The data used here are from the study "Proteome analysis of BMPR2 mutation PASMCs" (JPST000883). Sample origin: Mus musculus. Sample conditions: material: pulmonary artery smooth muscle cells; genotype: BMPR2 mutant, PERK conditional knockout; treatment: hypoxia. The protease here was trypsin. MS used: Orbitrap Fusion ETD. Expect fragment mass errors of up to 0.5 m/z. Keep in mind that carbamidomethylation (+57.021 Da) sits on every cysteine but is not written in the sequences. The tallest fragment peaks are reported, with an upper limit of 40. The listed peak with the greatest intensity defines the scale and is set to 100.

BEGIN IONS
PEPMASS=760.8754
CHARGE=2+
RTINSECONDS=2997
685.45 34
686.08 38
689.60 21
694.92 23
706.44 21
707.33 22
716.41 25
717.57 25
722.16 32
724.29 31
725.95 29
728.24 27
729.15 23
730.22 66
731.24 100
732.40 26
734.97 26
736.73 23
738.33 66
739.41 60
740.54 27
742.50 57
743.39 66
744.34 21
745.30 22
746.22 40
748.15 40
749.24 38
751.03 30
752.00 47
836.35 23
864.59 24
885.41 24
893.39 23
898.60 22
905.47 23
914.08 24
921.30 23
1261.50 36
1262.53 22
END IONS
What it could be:
1. [Gln->pyro-Glu]-QNQEYKQLMDIK: tentative, 60%
Observed mass: 1519.736 Da
Matched peaks:
parent-H2O++ 752.00
b(7)-NH3+ 885.41
b(10)+ 1261.50
b(10)+ iso1 1262.53